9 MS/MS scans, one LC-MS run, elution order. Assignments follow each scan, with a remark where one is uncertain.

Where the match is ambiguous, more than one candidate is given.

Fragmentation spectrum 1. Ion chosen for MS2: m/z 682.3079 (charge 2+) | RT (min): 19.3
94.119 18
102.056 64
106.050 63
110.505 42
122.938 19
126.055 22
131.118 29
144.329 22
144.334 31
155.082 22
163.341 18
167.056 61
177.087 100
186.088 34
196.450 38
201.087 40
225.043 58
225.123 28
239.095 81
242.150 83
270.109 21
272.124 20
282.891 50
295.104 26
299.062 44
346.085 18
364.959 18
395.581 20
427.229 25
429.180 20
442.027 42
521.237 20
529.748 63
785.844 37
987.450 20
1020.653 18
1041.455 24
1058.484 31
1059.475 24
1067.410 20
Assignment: LQGQTNSGSNAEAS, probability 90%
Mods: none; Chemical formula: C52H86N18O25; Mass error: +0.1 ppm; Residues the ladder does not order: L1-Q2, G3-Q4, T5-N10
Peak assignments: 106.050: y(1) +S, 177.087: y(2) +A, 242.150: b(2) +LQ, 427.229: b(4) +GQ, 987.450: b(10), 1058.484: b(11) +A, 225.123: b(2)-NH3, 1041.455: b(11)-NH3, 272.124: AEA internal, 102.056: imm(E)

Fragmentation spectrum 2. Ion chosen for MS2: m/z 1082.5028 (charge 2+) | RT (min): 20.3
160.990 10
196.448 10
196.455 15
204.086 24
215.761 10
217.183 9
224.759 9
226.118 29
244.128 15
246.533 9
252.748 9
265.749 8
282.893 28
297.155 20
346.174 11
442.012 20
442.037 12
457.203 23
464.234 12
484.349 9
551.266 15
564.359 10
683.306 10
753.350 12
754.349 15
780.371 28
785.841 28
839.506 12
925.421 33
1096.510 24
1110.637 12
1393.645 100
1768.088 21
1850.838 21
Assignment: AATAPSSGQPEASTQGTASSTEK, probability 90%
Mods: none; Chemical formula: C86H142N26O39; Mass error: -0.8 ppm; Residues the ladder does not order: A1-T3, P5-Q9, P10-A12, S13-Q15, G16-A18, S20-K23
Peak assignments: 464.234: y(4), 551.266: y(5) +S, 780.371: y(8) +GTA, 1096.510: y(11) +STQ, 1393.645: y(14) +PEA, 925.421: y(19)++, 244.128: b(3) +AAT, 226.118: b(3)-H2O, 297.155: b(4)-H2O, 753.350: b(9)-H2O, 457.203: PSSGQ internal

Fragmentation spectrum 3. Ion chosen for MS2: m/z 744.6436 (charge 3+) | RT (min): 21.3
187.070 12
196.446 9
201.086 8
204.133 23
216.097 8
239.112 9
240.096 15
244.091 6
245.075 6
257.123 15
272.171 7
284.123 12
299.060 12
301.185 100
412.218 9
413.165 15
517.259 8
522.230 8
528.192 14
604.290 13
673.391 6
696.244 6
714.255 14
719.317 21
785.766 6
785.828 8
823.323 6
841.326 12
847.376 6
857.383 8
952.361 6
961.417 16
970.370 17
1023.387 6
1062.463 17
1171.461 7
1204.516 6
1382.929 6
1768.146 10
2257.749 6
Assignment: QQPADEDGEAETNQDSSEPGK, probability 99%
Mods: none; Chemical formula: C87H134N26O43; Mass error: -0.4 ppm; Residues the ladder does not order: P3-G8, A10-E11, S17-E18, G20-K21
Peak assignments: 204.133: y(2) +GK, 301.185: y(3) +P, 517.259: y(5) +SE, 604.290: y(6) +S, 719.317: y(7) +D, 847.376: y(8) +Q, 961.417: y(9) +N, 1062.463: y(10) +T, 257.123: b(2) +QQ, 841.326: b(8), 970.370: b(9) +E, 412.218: y(4)-H2O, 239.112: b(2)-H2O, 240.096: b(2)-NH3, 522.230: b(5)-H2O, 823.323: b(8)-H2O, 952.361: b(9)-H2O, 1023.387: b(10)-H2O, 187.070: AD internal, 201.086: EA internal, 216.097: TN internal, 244.091: QD internal, 245.075: DE internal, 284.123: PAD internal, 413.165: PADE internal, 528.192: PADED internal

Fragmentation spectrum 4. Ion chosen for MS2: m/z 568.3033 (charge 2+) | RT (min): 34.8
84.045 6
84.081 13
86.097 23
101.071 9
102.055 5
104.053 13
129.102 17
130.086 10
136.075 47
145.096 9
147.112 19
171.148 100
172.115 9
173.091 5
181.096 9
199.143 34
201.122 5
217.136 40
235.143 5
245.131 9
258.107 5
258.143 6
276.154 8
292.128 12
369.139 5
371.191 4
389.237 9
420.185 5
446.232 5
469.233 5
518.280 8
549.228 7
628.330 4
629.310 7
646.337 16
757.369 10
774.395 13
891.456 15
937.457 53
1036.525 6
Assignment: VVYQQELEK, probability 99%
Mods: none; Chemical formula: C51H82N12O17; Mass error: -0.0 ppm; Residues the ladder does not order: none
Peak assignments: 147.112: y(1) +K, 276.154: y(2) +E, 389.237: y(3) +L, 518.280: y(4) +E, 646.337: y(5) +Q, 774.395: y(6) +Q, 937.457: y(7) +Y, 469.233: y(7)++, 1036.525: y(8) +V, 199.143: b(2) +VV, 129.102: y(1)-H2O, 130.086: y(1)-NH3, 258.143: y(2)-H2O, 628.330: y(5)-H2O, 629.310: y(5)-NH3, 757.369: y(6)-NH3, 171.148: a(2), 258.107: QE internal, 292.128: YQ internal, 371.191: QEL internal, 420.185: YQQ internal, 549.228: YQQE internal, 84.045: imm(E-H2O), 84.081: imm(K-NH3), 86.097: imm(L/I), 101.071: imm(Q), 102.055: imm(E), 136.075: imm(Y)

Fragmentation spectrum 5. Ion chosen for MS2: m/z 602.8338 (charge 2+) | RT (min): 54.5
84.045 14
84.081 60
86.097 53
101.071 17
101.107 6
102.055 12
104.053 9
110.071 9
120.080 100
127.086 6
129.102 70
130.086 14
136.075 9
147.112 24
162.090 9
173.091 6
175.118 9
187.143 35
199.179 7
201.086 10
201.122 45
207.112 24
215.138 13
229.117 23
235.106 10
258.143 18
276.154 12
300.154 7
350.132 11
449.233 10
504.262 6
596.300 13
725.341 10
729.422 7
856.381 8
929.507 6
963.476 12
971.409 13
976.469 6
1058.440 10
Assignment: KLSQMILDEK, probability 90%
Mods: none; Chemical formula: C52H93N13O17S; Mass error: -0.2 ppm; Residues the ladder does not order: K1-L2, S3-I6, L7-D8
Peak assignments: 147.112: y(1) +K, 276.154: y(2) +E, 504.262: y(4) +LD, 963.476: y(8), 929.507: b(8), 129.102: y(1)-H2O, 130.086: y(1)-NH3, 258.143: y(2)-H2O, 101.107: a(1), 84.045: imm(E-H2O), 84.081: imm(K-NH3), 86.097: imm(L/I), 101.071: imm(Q), 102.055: imm(E), 104.053: imm(M)
Likely interfering peptide: FSDMEFSNTK/2 at m/z 603.26, with 235.106: b(2), 350.132: b(3), 449.233: y(4), 596.300: y(5), 725.341: y(6), 856.381: y(7), 971.409: y(8), 1058.440: y(9)

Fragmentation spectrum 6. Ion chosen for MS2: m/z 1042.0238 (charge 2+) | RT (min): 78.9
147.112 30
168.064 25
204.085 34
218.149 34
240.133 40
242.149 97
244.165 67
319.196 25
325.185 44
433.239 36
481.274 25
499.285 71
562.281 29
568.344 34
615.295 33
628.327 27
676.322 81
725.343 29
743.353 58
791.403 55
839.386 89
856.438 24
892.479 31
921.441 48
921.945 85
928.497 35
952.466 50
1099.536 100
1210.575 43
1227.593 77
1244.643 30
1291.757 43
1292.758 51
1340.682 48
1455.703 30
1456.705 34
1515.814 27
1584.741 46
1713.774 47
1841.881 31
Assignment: LQKEEDIQFLYNENTAK, probability 99%
Mods: none; Chemical formula: C92H143N23O32; Mass error: +2.9 ppm; Residues the ladder does not order: L1-Q2
Peak assignments: 147.112: y(1) +K, 218.149: y(2) +A, 319.196: y(3) +T, 433.239: y(4) +N, 562.281: y(5) +E, 676.322: y(6) +N, 839.386: y(7) +Y, 952.466: y(8) +L, 1099.536: y(9) +F, 1227.593: y(10) +Q, 1340.682: y(11) +I, 1455.703: y(12) +D, 1584.741: y(13) +E, 1713.774: y(14) +E, 1841.881: y(15) +K, 921.441: y(15)++, 242.149: b(2) +LQ, 499.285: b(4) +KE, 628.327: b(5) +E, 743.353: b(6) +D, 856.438: b(7) +I, 1244.643: b(10) +QFL, 1210.575: y(10)-NH3, 481.274: b(4)-H2O, 725.343: b(6)-H2O, 921.945: y(15)++ 13C, 1456.705: y(12) 13C

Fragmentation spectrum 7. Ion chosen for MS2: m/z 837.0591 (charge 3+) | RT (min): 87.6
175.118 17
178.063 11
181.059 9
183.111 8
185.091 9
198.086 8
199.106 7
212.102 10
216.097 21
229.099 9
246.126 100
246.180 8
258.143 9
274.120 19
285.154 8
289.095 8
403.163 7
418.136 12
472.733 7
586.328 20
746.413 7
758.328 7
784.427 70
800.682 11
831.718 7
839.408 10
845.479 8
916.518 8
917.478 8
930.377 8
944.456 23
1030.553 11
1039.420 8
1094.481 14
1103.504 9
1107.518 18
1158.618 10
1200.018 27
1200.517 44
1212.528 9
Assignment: C(cam)QEMGAHLAILSNKEEHDAVEK, probability 60%
Peak assignments: 289.095: b(2) +C(cam)Q, 418.136: b(3) +E, 258.143: y(2)-H2O, 1094.481: b(10)-NH3

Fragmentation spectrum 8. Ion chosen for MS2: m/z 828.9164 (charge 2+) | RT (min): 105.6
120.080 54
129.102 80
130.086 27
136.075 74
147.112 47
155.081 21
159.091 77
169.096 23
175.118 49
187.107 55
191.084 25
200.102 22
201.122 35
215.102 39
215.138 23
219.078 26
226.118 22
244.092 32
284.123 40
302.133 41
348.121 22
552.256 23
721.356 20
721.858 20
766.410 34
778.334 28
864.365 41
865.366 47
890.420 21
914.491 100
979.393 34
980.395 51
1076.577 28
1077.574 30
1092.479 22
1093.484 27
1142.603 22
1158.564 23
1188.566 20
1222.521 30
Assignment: AEWGADLPTVENNLK, probability 60%
Peak assignments: 147.112: y(1) +K, 914.491: y(8), 1142.603: y(10) +DL, 129.102: y(1)-H2O, 130.086: y(1)-NH3, 159.091: imm(W)
Likely interfering peptide: DVSMEIDSPENMMR/2 at m/z 827.35, with 175.118: y(1), 215.102: b(2), 302.133: b(3), 864.365: y(7), 979.393: y(8), 1092.479: y(9)

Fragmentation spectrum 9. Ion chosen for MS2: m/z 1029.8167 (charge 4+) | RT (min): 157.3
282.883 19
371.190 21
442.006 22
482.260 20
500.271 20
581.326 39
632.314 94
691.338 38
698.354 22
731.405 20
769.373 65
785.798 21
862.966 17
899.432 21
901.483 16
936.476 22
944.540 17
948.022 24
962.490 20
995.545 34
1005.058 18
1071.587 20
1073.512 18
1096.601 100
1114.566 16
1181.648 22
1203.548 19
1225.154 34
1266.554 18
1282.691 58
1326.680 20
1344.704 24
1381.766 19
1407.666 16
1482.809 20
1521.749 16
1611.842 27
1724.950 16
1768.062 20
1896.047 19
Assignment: ELGSLVQSLSATASPLIQEPSIGLLETVTSVLLHPSMAAR, probability 90%
Mods: none; Chemical formula: C181H307N47O59S; Mass error: +4.6 ppm; Residues the ladder does not order: E1-L5, V6-S14, P15-I17, Q18-E19, P20-I22, G23-L24, S30-V31, P35-R40
Peak assignments: 632.314: y(6), 769.373: y(7) +H, 995.545: y(9) +LL, 1181.648: y(11) +SV, 1282.691: y(12) +T, 1381.766: y(13) +V, 1482.809: y(14) +T, 1611.842: y(15) +E, 1724.950: y(16) +L, 862.966: y(16)++, 948.022: y(18)++ +GL, 1096.601: y(21)++ +PSI, 731.405: y(21)+++, 1225.154: y(23)++ +QE, 500.271: b(5), 1344.704: b(14), 482.260: b(5)-H2O, 581.326: b(6)-H2O, 1326.680: b(14)-H2O, 371.190: IQE internal

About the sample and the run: The biological source of the sample is Sparus aurata. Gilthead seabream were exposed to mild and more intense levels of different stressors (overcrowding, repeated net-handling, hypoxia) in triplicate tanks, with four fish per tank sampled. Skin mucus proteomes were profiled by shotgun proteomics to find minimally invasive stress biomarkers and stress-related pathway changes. Sample details: material: skin mucus; treatment: hypoxia. The proteins underwent trypsin digestion. Acquisition instrument: Q Exactive.